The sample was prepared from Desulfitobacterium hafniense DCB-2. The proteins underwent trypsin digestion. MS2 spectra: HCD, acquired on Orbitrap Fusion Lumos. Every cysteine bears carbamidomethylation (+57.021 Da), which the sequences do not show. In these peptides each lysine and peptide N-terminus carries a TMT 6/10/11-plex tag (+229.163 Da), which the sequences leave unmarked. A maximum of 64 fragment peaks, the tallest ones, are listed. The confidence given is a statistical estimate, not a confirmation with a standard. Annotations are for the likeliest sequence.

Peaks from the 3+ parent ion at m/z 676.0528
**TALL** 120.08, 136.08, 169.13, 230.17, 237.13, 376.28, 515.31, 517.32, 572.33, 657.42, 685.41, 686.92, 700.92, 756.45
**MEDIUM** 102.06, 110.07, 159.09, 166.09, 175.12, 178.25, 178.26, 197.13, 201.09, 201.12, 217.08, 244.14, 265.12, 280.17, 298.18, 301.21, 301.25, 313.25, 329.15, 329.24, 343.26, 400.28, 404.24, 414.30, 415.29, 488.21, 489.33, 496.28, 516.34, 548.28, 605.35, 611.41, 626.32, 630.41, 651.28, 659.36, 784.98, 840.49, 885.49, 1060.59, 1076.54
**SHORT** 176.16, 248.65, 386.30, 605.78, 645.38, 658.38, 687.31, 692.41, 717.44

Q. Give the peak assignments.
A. 166.09 = y1, 329.15 = y2, 626.32 = y5, 329.24 = b1, 400.28 = b2, 515.31 = b3, 572.33 = b4, 685.41 = b5, 756.45 = b6, 885.49 = b7, 700.92 = b10++, 840.49 = b13-H2O++, 301.25 = a1, 657.42 = a5, 280.17 = int(PVT-H2O), 298.18 = int(PVT), 516.34 = int(TGK), 611.41 = int(GKPV), 645.38 = int(ETGK), 102.06 = imm E, 120.08 = imm F, 136.08 = imm Y, 230.17 = cleaved tag

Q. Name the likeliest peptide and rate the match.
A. VADGIAETGKPVTYF [confident]

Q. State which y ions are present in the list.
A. y1, y2 and y5.

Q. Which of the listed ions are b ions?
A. b1, b2, b3, b4, b5, b6, b7 and b10.

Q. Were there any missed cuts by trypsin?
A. No missed sites.